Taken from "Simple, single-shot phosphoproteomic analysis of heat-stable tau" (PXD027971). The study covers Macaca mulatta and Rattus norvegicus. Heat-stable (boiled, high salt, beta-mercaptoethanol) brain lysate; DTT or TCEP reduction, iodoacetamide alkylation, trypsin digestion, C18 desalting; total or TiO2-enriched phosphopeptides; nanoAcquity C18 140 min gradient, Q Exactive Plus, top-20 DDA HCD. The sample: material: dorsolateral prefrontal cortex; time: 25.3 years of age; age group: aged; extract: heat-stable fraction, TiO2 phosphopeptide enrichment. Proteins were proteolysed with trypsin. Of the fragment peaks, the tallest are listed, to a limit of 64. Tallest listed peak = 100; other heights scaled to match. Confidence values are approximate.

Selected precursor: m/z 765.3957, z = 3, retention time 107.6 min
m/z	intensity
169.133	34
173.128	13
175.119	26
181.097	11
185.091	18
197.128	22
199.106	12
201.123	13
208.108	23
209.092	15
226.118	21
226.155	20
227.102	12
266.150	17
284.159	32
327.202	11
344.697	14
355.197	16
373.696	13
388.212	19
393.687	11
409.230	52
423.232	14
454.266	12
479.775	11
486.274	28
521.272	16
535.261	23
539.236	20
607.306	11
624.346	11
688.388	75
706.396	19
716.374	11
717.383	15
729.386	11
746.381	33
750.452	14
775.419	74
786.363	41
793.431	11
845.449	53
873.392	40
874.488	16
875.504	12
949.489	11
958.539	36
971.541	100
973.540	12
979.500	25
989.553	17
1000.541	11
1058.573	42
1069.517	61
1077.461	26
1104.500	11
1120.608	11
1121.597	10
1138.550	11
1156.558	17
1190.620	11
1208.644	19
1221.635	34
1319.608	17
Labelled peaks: int PV-CO (169.13) | y1 (175.12) | int SP (185.09) | int PV (197.13) | b2-H2O (208.11) | b2-NH3 (209.09) | b2 (226.12) | int PK (226.16) | int SPV-H2O (266.15) | int SPV (284.16) | y6-H3PO4++ (344.70) | b7-NH3++ (373.70) | y7-H3PO4++ (388.21) | y6++ (393.69) | y3 (409.23) | b8-NH3++ (423.23) | b9-NH3++ (479.78) | y9-H3PO4++ (486.27) | b5-NH3 (521.27) | y9++ (535.26) | y6-H3PO4 (688.39) | b7-NH3 (746.38) | y7-H3PO4 (775.42) | y6 (786.36) | b8-NH3 (845.45) | y7 (873.39) | y8-H3PO4 (874.49) | b9-NH3 (958.54) | y9-H3PO4 (971.54) | y10-H3PO4 (1058.57) | y9 (1069.52) | b10-H2O (1120.61) | b10-NH3 (1121.60) | y10-H2O (1138.55) | y10 (1156.56) | b11-NH3 (1208.64) | y11-H3PO4 (1221.64) | y11 (1319.61)
Candidate: QPPKSPQVLYSPVSPLS[Phospho]PHR
ID confidence: fairly confident, 90%
Molecular formula: C101H161N28O31P
Precursor error: +1.4 ppm
Bonds covered: 8 of 19
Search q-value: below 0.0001
Measured neutral mass: 2293.165 Da